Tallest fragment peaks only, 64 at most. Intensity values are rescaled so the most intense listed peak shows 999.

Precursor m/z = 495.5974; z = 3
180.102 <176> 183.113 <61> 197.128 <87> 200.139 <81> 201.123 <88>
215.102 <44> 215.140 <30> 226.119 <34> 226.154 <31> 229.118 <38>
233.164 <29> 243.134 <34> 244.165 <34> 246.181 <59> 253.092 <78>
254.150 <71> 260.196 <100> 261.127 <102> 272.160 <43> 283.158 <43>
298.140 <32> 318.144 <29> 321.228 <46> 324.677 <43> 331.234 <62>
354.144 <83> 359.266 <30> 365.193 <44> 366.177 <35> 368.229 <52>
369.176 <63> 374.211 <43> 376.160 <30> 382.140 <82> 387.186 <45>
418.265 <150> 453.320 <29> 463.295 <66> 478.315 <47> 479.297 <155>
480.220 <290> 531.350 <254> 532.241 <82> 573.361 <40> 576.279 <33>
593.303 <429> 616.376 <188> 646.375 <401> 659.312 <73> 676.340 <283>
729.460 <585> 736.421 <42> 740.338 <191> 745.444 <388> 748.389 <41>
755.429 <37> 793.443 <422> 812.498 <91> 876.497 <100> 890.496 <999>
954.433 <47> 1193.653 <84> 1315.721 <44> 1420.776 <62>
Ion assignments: 260.196 y2 +LK | 331.234 y3 +A | 418.265 y4 +S | 531.350 y5 +L | 646.375 y6 +D | 745.444 y7 +V | 365.193 b3 +NLH | 480.220 b4 +D | 593.303 b5 +I | 740.338 b6 +M[Oxidation] | 954.433 b8 +VD | 201.123 y4-NH3++ | 1193.653 y11-CH4SO | 576.279 b5-NH3 | 676.340 b6-CH4SO | 200.139 a2 | 254.150 internal-LSA-H2O | 272.160 internal-LSA | 366.177 internal-LHD | 387.186 internal-DLSA
Interpretation: NLHDIM[Oxidation]VDLSALK
Reliability: near certain
Not ruled out: none
Monoisotopic mass: 1483.7705 Da | Cleavages seen: 9 of 12 | Protein: Ribosome biogenesis protein RPF2 (RPF2, P36160) | Taxon: Saccharomyces cerevisiae | Stretches of unproven order: N1-H3, L12-K13

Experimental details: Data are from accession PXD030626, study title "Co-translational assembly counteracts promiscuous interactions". The sample was prepared from Saccharomyces cerevisiae. Sample details: material: affinity pull-down eluate. The proteins underwent trypsin digestion. Run on Orbitrap Fusion Lumos. Peaks come from MaxQuant's processed lists, in which most multiply charged fragments are given as 1+.